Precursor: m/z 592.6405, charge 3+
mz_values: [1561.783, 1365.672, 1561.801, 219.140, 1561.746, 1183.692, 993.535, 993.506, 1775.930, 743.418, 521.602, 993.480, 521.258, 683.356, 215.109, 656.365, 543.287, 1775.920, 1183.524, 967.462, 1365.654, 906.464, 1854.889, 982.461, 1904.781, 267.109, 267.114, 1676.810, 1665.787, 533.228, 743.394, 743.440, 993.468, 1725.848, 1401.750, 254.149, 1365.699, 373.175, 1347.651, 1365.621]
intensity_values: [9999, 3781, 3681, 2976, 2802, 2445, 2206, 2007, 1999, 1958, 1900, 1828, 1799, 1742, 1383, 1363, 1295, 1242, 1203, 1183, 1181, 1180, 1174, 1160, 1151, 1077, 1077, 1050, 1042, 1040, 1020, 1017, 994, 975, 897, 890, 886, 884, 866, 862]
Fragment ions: 215.11 [b2], 254.15 [internal PVG], 373.18 [internal VGES], 521.26 [y15³⁺], 543.29 [y5], 656.37 [y6], 683.36 [y13²⁺], 743.39 [y7], 906.46 [y8], 993.51 [y9], 1347.65 [y13-H2O], 1365.67 [y13], 1561.78 [y15], 1676.81 [y16]
Peptide: VDPVGESVSYSIHSTAK
ID confidence: fairly high, 90%
Chemical formula: C77H122N20O28
Calculated monoisotopic mass: 1774.8737 Da
Intensity explained: 42%
Cleavages seen: 8 of 16
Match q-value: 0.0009
Protein match: Tyrosine-protein phosphatase non-receptor type substrate 1 (SIRPA, P78324)
Species: Homo sapiens
Precursor neutral mass: 1774.900 Da

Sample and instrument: Sample: Homo sapiens. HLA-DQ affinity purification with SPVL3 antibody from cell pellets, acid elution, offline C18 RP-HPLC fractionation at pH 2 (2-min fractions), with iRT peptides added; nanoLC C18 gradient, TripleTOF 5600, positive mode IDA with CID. Conditions of this sample: run type: fraction series; strain: IHW09100; material: HLA-homozygous B lymphoblastoid cells; medium: RPMI with 15% fetal bovine serum and sodium pyruvate; extract: HLA-DQ-bound peptides (SPVL3 antibody affinity eluate); fraction: RP-HPLC fraction 19. Keep in mind that nobody digested this sample with a protease before measuring it. The data come from TripleTOF 5600.